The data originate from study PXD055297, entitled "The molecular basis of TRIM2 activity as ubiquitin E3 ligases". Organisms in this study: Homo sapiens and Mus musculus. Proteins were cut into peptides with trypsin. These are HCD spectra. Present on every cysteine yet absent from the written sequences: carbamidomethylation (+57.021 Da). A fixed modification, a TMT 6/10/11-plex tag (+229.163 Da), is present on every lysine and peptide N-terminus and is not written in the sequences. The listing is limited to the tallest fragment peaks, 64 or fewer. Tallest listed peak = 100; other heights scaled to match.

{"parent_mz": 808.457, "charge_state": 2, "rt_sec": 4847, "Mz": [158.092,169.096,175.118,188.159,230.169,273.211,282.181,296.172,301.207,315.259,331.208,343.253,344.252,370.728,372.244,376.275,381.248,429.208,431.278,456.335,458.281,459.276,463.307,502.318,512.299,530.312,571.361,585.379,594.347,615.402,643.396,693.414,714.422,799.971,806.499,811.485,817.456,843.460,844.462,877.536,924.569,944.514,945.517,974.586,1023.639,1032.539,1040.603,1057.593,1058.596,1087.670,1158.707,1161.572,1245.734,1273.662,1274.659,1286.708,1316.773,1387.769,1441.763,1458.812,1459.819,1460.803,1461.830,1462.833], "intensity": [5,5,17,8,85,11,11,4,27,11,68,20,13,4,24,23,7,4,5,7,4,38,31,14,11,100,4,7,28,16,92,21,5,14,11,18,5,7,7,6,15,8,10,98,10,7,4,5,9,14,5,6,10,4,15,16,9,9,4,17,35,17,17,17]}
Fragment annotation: 175.118 -> y1, 331.208 -> y3, 1273.662 -> y11, 343.253 -> b1, 456.335 -> b2, 585.379 -> b3, 714.422 -> b4, 843.460 -> b5, 944.514 -> b6, 1057.593 -> b7, 158.092 -> y1-NH3, 429.208 -> y4-NH3, 315.259 -> a1, 230.169 -> whole tag, 844.462 -> b5 iso1
Suggested sequence: LLEEETLIDGVR (confidence 90%)
Modified residues: only the fixed ones; Elemental formula: C68[13C]4H123N16[15N]O24; Theoretical neutral mass: 1614.9031 Da; Bonds covered: 9 of 11; Measured neutral mass: 1614.899 Da